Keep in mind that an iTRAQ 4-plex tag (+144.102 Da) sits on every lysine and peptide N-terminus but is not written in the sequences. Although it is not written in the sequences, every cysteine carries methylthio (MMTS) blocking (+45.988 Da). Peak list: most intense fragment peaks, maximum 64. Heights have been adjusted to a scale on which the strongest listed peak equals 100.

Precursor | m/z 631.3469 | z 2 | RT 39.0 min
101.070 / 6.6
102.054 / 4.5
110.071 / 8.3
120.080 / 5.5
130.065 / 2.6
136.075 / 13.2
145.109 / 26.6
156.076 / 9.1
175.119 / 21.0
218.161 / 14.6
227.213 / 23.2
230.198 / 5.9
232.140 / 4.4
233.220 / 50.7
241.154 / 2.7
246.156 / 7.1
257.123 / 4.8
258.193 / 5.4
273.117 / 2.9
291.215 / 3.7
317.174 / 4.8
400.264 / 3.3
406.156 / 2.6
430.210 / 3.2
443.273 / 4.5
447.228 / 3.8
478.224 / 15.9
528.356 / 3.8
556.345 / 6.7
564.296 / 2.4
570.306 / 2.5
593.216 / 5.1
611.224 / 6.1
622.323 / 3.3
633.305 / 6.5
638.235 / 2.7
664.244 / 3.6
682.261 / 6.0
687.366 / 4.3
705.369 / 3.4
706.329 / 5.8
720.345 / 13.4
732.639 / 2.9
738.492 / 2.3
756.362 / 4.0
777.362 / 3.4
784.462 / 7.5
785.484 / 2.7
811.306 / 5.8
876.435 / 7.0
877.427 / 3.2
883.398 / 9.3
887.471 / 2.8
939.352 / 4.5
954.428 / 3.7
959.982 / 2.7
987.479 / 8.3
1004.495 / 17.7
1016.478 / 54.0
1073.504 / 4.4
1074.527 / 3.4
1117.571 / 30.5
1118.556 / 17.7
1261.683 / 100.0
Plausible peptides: {"LQGLLDSTDR": 0.99}
Modified residues: only the fixed ones; Molecular formula: C50[13C]3H92N15[15N]O19; Theoretical neutral mass: 1260.6796 Da; Explained intensity: 38%; Bonds covered: 6 of 9; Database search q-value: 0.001; Protein: VIP1 protein (A0A3B5Z3X9); Neutral mass: 1260.679 Da; Order taken from the database: L5-D6, S7-D9
Peaks accounted for: 101.07 immonium Q | 145.11 tag ion | 175.12 y1 | 230.20 a1 | 258.19 b1 | 273.12 y2-NH3 | 430.21 y8-NH3++ | 443.27 b3 | 478.22 y4 | 706.33 y6 | 784.46 b6 | 876.44 y8 | 987.48 y9-NH3 | 1004.50 y9 | 1261.68 prec
Likely co-fragmented peptide: SECTAEQAYSWSQGR, 3+, precursor 631.61. Ions: 232.14 y2 | 447.23 y4 | 611.22 b4 | 633.31 y5 | 682.26 b5 | 811.31 b6 | 883.40 y7

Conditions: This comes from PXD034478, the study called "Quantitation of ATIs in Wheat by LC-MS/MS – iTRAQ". Species in the dataset: Triticum aestivum and Triticum turgidum subsp. durum. Experimental condition: material: wholemeal flour (grain); extract: total extractable protein (50% 1-propanol, Tris-HCl, DTT), tryptic peptides; itraq mix: control cultivar (114, 116) and ATI-silenced line (115, 117). Digestion enzyme: trypsin. Source instrument: Q Exactive HF.